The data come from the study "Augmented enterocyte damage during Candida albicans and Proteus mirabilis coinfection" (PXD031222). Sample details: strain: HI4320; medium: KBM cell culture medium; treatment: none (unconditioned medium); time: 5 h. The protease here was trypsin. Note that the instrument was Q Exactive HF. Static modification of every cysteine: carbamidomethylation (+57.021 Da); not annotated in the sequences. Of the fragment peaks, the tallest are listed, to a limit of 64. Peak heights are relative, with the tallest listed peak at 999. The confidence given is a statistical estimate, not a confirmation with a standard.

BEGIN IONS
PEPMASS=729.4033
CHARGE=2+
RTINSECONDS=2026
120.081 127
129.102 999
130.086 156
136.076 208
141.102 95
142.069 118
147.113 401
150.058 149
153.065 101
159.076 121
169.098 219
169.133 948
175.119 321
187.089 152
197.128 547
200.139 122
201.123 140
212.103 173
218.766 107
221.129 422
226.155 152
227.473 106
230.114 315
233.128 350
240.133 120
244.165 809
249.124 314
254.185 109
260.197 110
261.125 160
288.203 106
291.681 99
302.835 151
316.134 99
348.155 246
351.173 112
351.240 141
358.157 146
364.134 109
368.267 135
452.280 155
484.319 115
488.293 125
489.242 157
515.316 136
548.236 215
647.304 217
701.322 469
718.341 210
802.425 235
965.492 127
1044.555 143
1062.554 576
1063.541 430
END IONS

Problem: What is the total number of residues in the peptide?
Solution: The peptide is 14 residues long.

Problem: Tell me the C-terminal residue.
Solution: That is lysine (K).

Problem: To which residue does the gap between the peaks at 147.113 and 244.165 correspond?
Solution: Peak-to-peak difference 97.052; matches proline (P), residue mass 97.053.

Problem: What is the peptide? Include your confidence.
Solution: KAPVPYSAEVATPK (99%)

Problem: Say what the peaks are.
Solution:
y(1)-H2O+	129.102
y(2)+	244.165
y(10)+	1062.554
y(1)+	147.113
int. PYS	348.155
y(8)+	802.425
int. PYSAEV	647.304
int. PYSAE	548.236
Imm-Y	136.076
y(1)-NH3+	130.086
y(2)-H2O+	226.155
y(5)+	515.316
y(9)+	965.492
b(2)+	200.139

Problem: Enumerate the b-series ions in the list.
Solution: b2.